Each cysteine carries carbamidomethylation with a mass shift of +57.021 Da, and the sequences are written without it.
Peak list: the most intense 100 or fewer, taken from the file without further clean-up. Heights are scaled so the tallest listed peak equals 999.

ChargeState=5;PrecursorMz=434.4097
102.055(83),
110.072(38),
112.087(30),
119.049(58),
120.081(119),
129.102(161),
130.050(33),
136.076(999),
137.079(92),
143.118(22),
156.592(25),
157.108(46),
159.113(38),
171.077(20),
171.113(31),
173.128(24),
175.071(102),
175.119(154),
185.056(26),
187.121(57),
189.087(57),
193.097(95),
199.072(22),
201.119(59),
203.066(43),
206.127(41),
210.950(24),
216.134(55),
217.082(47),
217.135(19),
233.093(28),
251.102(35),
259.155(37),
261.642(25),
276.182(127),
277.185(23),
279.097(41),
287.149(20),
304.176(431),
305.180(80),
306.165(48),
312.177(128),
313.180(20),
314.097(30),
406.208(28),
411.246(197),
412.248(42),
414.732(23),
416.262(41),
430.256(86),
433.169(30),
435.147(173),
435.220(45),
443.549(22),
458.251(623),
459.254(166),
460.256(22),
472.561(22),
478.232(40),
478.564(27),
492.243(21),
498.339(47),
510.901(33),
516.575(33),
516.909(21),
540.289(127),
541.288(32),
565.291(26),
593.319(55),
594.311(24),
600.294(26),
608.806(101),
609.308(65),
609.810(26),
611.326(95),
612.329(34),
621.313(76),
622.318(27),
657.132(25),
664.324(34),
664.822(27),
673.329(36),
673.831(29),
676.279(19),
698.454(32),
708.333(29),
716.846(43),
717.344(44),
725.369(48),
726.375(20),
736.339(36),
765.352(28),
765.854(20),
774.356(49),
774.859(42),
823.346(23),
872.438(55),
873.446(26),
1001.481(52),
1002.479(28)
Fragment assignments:
175.119	y1
312.177	y2
156.592	y2^2
411.246	y3
206.127	y3^2
540.289	y4
611.326	y5
306.165	y5^2
725.369	y6
872.438	y7
1001.481	y8
565.291	y9^2
608.806	y10^2
406.208	y10^3
673.329	y11^2
716.846	y12^2
478.232	y12^3
774.356	y13^2
516.575	y13^3
304.176	b2
201.119	b3^2
458.251	b4
621.313	b5
736.339	b6
157.108	y1-18
261.642	y4-18^2
593.319	y5-18
492.243	y8-18^2
600.294	y10-17^2
664.324	y11-18^2
765.352	y13-18^2
287.149	b2-17
276.182	a2
430.256	a4
175.071	internal DS-28
185.056	internal DS-18
189.087	internal SE-28
199.072	internal SE-18
203.066	internal DS
216.134	internal SK
217.082	internal SE
251.102	internal YD-28
279.097	internal YD
433.169	internal PGYD
102.055	immonium E
110.072	immonium H
112.087	immonium R-17
120.081	immonium F
136.076	immonium Y
137.079	immonium Y+i
277.185	a2+i
305.180	b2+i
313.180	y2+i
412.248	y3+i
459.254	b4+i
460.256	b4+2i
478.564	y12^3+i
516.909	y13^3+i
541.288	y4+i
609.308	y10^2+i
609.810	y10^2+2i
612.329	y5+i
622.318	b5+i
664.822	y11-18^2+i
673.831	y11^2+i
717.344	y12^2+i
726.375	y6+i
765.854	y13-18^2+i
774.859	y13^2+i
873.446	y7+i
1002.479	y8+i
Shortlist:
1. RFPGYDSESKEFNAEVHR (very strong, 99%)
Elemental formula: C95H138N28O31 | Theoretical neutral mass: 2167.0083 Da | Precursor error: +1.8 ppm | Intensity explained: 82% | Backbone bonds with an ion: 16 of 17 | Precursor neutral mass: 2167.012 Da | Order not fixed by the main ion series: R1-F2

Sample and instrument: The sample was taken from Homo sapiens. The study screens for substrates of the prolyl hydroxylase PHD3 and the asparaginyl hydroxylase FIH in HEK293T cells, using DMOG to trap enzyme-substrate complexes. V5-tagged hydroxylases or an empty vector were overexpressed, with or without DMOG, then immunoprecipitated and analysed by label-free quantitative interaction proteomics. Sample conditions: strain: HEK293T; medium: DMEM with 10% fetal calf serum and 2 mM glutamine; method: Q Exactive, HCD, label-free. Digestion enzyme: trypsin. Acquired with HCD fragmentation.